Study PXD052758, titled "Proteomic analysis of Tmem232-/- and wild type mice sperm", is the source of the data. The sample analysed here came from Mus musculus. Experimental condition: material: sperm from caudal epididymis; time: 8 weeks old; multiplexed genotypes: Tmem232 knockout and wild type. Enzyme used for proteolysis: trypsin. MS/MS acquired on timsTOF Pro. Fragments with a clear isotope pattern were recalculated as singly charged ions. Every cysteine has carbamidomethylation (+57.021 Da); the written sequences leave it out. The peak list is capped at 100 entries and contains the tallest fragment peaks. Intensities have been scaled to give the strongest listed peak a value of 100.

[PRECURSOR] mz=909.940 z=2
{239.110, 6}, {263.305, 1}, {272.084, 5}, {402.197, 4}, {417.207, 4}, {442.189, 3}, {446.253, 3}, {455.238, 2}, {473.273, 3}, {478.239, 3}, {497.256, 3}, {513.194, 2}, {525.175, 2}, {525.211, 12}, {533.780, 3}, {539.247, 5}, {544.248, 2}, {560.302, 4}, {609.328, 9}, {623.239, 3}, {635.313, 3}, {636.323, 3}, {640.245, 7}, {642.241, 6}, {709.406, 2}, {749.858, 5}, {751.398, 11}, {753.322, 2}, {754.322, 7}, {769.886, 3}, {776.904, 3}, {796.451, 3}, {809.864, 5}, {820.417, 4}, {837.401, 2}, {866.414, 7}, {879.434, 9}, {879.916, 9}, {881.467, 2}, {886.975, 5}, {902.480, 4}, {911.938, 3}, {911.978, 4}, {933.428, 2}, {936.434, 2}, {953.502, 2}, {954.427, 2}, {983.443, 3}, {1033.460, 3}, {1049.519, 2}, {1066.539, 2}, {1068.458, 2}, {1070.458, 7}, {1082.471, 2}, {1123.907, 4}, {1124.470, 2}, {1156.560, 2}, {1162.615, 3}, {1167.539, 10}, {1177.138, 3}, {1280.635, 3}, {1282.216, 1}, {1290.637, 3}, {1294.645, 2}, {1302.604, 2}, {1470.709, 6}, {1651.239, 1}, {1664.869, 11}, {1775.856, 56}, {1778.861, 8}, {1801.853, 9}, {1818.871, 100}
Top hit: HTK(+43.01)EIVSDLIDSCMK
Estimated confidence: good
Also possible: none close
Formula: C75H127N21O27S2 | Calculated monoisotopic mass: 1817.8652 Da | Explained intensity: 20% | Cleavages seen: 8 of 14 | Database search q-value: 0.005 | Measured neutral mass: 1817.865 Da | Residues whose order the peaks leave open: H1-T2, K3-E4, S7-D8, S12-K15
Fragment annotation:
239.110	b2
525.211	y4
533.780	b9²⁺
539.247	b4
635.313	b5-NH3
640.245	y5
751.398	b6
753.322	y6
820.417	b7-H2O
866.414	y7
936.434	b8-NH3
1049.519	b9-NH3
1066.539	b9
1068.458	y9
1162.615	b10-NH3
1167.539	y10
1280.635	y11
1294.645	b11